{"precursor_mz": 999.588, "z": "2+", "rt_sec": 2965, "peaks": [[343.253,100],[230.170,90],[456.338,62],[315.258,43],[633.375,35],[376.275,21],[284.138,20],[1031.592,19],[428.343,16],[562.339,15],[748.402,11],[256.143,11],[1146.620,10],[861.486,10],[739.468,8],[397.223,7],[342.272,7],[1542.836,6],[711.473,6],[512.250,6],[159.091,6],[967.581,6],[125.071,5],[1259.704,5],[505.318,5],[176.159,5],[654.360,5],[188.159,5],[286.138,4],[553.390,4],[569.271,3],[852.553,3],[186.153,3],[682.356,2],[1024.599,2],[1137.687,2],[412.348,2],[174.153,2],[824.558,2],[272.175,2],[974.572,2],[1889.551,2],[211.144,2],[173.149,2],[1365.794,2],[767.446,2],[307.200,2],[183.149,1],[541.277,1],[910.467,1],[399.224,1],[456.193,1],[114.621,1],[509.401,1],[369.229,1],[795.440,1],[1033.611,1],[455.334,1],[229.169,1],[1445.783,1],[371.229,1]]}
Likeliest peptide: (tmt)-LLPWIDGLLDAGEK(tmt) - good
Monoisotopic mass: 1997.1603 Da | Observed mass: 1997.161 Da | Order not shown by the fragments: none
Labelled peaks: y1+ = 376.275 | y2+ = 505.318 | y3+ = 562.339 | y4+ = 633.375 | y5+ = 748.402 | y6+ = 861.486 | y7+ = 974.572 | y8+ = 1031.592 | y9+ = 1146.620 | y10+ = 1259.704 | y11+ = 1445.783 | y12+ = 1542.836 | b1+ = 343.253 | b2+ = 456.338 | b3+ = 553.390 | b4+ = 739.468 | b5+ = 852.553 | b6+ = 967.581 | b7+ = 1024.599 | b8+ = 1137.687 | b10+ = 1365.794 | a1+ = 315.258 | a2+ = 428.343 | a4+ = 711.473 | a5+ = 824.558 | int LP-CO = 183.149 | int LP = 211.144 | int PW-CO = 256.143 | int PW = 284.138 | int IDG = 286.138 | int LPW = 397.223 | int IDGL = 399.224 | int PWID = 512.250 | int PWIDG = 569.271 | int PWIDGL = 682.356 | imm(W) = 159.091 | tag ion = 230.170

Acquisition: Digestion protease: trypsin. Tandem mass spectra were obtained by HCD.